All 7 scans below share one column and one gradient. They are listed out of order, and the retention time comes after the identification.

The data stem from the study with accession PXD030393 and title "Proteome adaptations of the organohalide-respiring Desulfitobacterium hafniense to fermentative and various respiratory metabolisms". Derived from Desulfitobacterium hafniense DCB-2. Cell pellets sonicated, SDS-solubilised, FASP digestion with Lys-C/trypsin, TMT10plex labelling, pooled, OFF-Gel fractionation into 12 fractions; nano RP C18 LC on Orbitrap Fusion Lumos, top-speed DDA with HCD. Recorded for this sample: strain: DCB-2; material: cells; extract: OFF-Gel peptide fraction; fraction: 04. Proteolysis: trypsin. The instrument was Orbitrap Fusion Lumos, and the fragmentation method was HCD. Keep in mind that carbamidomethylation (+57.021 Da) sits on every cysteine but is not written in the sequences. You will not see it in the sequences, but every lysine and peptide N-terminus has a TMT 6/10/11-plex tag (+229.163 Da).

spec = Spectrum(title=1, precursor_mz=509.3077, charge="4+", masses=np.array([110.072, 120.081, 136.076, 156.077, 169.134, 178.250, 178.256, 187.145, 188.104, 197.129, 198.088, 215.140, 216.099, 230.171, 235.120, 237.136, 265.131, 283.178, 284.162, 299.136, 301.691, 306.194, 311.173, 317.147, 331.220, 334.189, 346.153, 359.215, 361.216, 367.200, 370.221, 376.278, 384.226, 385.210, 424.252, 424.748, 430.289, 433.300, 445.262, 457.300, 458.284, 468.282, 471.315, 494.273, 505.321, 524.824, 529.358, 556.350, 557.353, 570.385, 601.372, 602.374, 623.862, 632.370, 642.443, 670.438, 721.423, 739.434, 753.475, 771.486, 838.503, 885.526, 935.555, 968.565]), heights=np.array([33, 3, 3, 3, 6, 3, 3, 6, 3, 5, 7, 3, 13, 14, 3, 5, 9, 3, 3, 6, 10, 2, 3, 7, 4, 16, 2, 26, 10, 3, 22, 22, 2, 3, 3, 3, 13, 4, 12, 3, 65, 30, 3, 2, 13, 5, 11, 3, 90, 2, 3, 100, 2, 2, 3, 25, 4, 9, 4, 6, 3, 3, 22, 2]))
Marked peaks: y1 +K 376.28, y2 +E 505.32, y3 +P 602.37, y3++ 301.69, y4 +H 739.43, y4++ 370.22, y5 +V 838.50, y6 +P 935.56, y6++ 468.28, y7++ +I 524.82, y9++ +NT 632.37, b1 +E 359.22, b2 +V 458.28, b3 +V 557.35, b4 +I 670.44, b5 +T 771.49, b6 +N 885.53, y4-H2O 721.42, y4-H2O++ 361.22, y9-NH3++ 623.86, b5-H2O 753.48, b7-H2O 968.57, a1 331.22, a2 430.29, a3 529.36, a4 642.44, int(PV-CO) 169.13, int(IT-CO) 187.15, int(TN-CO) 188.10, int(PV) 197.13, int(TN-H2O) 198.09, int(IT) 215.14, int(TN) 216.10, int(HP) 235.12, int(VH) 237.14, int(TNT-H2O) 299.14, int(TNT) 317.15, int(PVH) 334.19, imm(H) 110.07, cleaved tag 230.17
Ranking:
1) EVVITNTIPVHPEK - very strong
Eluted at 85.5 min

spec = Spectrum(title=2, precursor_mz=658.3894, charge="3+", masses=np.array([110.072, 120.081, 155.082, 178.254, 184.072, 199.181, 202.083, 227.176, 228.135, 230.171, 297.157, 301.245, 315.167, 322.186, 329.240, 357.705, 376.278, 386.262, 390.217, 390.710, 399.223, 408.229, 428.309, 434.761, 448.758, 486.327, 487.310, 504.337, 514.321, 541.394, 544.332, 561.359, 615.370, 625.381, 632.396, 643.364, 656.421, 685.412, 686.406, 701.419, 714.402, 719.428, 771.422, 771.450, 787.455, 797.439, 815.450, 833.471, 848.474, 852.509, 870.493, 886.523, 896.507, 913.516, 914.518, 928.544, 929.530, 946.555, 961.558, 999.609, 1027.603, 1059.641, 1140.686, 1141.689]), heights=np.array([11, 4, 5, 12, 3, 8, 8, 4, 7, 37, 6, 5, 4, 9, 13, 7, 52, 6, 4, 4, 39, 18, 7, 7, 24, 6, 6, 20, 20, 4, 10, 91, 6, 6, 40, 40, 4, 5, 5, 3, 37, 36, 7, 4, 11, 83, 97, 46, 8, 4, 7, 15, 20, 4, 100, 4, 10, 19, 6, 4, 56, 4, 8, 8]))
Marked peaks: y1 +K 376.28, y2 +Q 504.34, y3 +G 561.36, y4 +A 632.40, y5 +S 719.43, y6 +N 833.47, y7 +I 946.56, y8 +I 1059.64, b1 +V 329.24, b2 +G 386.26, b3 +Q 514.32, b4 +E 643.36, b5 +A 714.40, b6 +T 815.45, b7 +V 914.52, b8 +I 1027.60, b9 +I 1140.69, y2-NH3 487.31, y3-NH3 544.33, y4-NH3 615.37, y5-H2O 701.42, y7-H2O 928.54, y7-NH3 929.53, y9-NH3 1141.69, b6-H2O 797.44, b7-H2O 896.51, a1 301.25, a3 486.33, a5 686.41, a6 787.46, a7 886.52, a8 999.61, int(NS-H2O) 184.07, int(II-CO) 199.18, int(NS) 202.08, int(II) 227.18, int(IN) 228.14, int(INS-H2O) 297.16, int(INS) 315.17, cleaved tag 230.17
Ranking:
1) VGQEATVIINSAGQK - very strong
Eluted at 89.4 min

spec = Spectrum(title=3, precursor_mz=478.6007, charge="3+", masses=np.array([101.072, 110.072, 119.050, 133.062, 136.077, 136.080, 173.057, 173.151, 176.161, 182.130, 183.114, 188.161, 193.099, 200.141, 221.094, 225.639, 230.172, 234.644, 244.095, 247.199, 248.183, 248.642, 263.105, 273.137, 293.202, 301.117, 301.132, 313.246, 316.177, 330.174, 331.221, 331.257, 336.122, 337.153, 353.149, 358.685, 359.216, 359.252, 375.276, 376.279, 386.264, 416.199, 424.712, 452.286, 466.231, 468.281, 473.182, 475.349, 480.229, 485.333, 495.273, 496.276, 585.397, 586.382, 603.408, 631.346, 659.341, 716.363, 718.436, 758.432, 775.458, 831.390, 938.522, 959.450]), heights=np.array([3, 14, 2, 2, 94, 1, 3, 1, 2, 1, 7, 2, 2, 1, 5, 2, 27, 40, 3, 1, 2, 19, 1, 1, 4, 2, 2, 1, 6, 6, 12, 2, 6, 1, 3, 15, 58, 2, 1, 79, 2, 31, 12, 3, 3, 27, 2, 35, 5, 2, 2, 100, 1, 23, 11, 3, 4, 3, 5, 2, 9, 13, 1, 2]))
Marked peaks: y1 +K 376.28, y2 +V 475.35, y3 +Q 603.41, y4 +D 718.44, y5 +G 775.46, y6 +Y 938.52, b1 +E 359.22, b2 +H 496.28, b2++ 248.64, b3 +Y 659.34, b3++ 330.17, b4 +G 716.36, b4++ 358.69, b5 +D 831.39, b5++ 416.20, b6 +Q 959.45, b6++ 480.23, y1-NH3 359.25, y3-H2O 585.40, y3-NH3 586.38, y5-NH3 758.43, a1 331.22, a2 468.28, a3 631.35, int(GD) 173.06, int(YG-CO) 193.10, int(YG) 221.09, int(DQ) 244.10, int(HY-CO) 273.14, int(GDQ) 301.12, int(HY) 301.13, int(YGD) 336.12, int(HYGD) 473.18, imm(Q) 101.07, imm(H) 110.07, imm(Y) 136.08, cleaved tag 230.17
Ranking:
1) EHYGDQVK - very strong
Eluted at 51.7 min

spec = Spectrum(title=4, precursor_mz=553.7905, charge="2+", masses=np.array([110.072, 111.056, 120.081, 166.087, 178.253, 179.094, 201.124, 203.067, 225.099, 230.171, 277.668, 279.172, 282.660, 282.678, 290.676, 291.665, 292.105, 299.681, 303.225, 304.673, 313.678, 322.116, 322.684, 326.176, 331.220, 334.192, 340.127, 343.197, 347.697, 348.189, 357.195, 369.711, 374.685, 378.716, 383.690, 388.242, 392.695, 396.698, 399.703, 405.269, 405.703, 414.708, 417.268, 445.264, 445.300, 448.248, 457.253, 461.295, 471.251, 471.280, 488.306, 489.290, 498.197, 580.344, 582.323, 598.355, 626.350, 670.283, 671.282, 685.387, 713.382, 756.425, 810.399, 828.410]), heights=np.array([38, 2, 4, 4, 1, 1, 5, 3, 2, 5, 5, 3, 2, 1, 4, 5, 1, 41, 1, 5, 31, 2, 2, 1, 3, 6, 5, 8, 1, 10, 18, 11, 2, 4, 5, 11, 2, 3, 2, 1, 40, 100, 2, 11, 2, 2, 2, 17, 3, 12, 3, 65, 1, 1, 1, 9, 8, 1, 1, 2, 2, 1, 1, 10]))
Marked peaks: y1 +F 166.09, y2 +L 279.17, b1 +T 331.22, b2 +G 388.24, b3 +T 489.29, b4 +H 626.35, b4++ 313.68, b5 +S 713.38, b5++ 357.20, b6 +D 828.41, b6++ 414.71, b7++ +L 471.25, b3-H2O 471.28, b4-H2O++ 304.67, b5-H2O++ 348.19, b6-H2O 810.40, b6-H2O++ 405.70, a1 303.23, a3 461.30, a4 598.36, a5 685.39, int(SD) 203.07, int(HS) 225.10, int(HSD-H2O) 322.12, int(HSD) 340.13, imm(H) 110.07, imm(F) 120.08, cleaved tag 230.17
Ranking:
1) TGTHSDLF - very strong
Eluted at 71.7 min

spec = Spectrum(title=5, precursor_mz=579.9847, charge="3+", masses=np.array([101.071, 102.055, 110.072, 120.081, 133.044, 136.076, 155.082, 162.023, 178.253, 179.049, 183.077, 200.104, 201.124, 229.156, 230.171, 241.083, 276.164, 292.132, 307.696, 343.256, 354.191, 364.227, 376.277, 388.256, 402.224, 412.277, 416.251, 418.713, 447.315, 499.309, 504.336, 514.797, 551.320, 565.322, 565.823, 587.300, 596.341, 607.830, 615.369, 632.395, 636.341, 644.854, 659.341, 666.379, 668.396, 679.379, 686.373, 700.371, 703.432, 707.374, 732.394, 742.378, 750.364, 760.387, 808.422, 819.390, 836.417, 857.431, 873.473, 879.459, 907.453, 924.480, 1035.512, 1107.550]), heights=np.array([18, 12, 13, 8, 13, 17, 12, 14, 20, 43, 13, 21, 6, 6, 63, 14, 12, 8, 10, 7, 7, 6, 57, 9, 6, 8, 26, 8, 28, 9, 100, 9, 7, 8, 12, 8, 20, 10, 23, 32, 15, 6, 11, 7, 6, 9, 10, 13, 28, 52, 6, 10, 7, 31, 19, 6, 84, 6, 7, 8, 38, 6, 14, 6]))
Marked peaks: y1 +K 376.28, y2 +A 447.32, y3 +G 504.34, y4 +Q 632.40, y5 +A 703.43, b1 +W 416.25, b3 +YQ 707.37, b4 +E 836.42, b5 +A 907.45, b6 +Q 1035.51, y4-NH3 615.37, b4-NH3 819.39, a1 388.26, a2 551.32, a3 679.38, a4 808.42, a5 879.46, int(AQ) 200.10, int(YQ) 292.13, imm(Q) 101.07, imm(E) 102.06, imm(Y) 136.08, cleaved tag 230.17
Ranking:
1) WYQEAQAQGAK - very strong
Eluted at 74.4 min

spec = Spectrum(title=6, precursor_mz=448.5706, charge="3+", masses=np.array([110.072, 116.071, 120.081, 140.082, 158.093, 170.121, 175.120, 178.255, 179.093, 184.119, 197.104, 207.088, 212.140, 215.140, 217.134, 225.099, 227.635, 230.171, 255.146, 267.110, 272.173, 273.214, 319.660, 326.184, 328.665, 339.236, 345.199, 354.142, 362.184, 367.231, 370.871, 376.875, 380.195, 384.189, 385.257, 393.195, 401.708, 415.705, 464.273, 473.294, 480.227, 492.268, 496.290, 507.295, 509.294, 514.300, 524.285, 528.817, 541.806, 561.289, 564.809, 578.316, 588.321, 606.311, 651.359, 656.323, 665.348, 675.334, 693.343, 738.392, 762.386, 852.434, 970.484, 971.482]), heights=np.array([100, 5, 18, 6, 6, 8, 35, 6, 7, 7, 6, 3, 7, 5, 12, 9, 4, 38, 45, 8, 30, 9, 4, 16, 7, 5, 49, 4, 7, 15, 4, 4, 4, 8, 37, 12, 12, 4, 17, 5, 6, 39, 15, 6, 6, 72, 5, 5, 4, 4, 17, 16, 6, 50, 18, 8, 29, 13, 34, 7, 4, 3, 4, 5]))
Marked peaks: y1 +R 175.12, y2 +P 272.17, y3 +L 385.26, y4 +E 514.30, y5 +H 651.36, y5++ 326.18, y6 +S 738.39, y7 +N 852.43, b1 +D 345.20, b2 +F 492.27, b3 +N 606.31, b4 +S 693.34, b5++ +H 415.71, b6++ +E 480.23, y1-NH3 158.09, y2-NH3 255.15, y4-H2O 496.29, b4-H2O 675.33, a2 464.27, a3 578.32, a4 665.35, int(SH-CO) 197.10, int(SH-H2O) 207.09, int(SH) 225.10, int(HE) 267.11, int(SHE) 354.14, int(HEL-H2O) 362.18, int(HEL) 380.20, imm(H) 110.07, imm(F) 120.08, cleaved tag 230.17
Ranking:
1) DFNSHELPR - very strong
Eluted at 61.8 min

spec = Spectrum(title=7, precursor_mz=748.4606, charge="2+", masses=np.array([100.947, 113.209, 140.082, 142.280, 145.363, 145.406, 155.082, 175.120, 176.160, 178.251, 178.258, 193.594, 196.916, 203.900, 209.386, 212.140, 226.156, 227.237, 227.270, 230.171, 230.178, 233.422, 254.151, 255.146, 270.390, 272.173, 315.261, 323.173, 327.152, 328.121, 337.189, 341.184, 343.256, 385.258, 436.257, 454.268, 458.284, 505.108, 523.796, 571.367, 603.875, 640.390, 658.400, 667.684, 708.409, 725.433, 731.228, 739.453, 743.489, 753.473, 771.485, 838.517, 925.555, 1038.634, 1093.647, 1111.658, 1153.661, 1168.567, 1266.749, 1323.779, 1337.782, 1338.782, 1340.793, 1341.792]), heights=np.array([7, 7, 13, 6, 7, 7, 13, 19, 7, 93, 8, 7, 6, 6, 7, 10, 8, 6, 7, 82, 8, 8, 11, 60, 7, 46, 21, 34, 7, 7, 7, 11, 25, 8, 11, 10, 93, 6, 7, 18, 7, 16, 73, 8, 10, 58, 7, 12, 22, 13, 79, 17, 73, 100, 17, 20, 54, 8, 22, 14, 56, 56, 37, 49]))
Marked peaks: y1 +R 175.12, y2 +P 272.17, y3 +L 385.26, y7 725.43, y8 +L 838.52, y10 +IS 1038.63, y11 +D 1153.66, b1 +L 343.26, b2 +D 458.28, b3 +I 571.37, b4 +S 658.40, b5 +L 771.49, b7 +PG 925.56, b9 +VS 1111.66, y2-NH3 255.15, y7-NH3 708.41, b4-H2O 640.39, b5-H2O 753.47, b9-H2O 1093.65, a1 315.26, a5 743.49, p-H2O++ 739.45, int(PG) 155.08, int(PGV) 254.15, int(PGVS) 341.18, int(PGVSL) 454.27, cleaved tag 230.17
Ranking:
1) LDISLPGVSLPR - very strong
Eluted at 112.6 min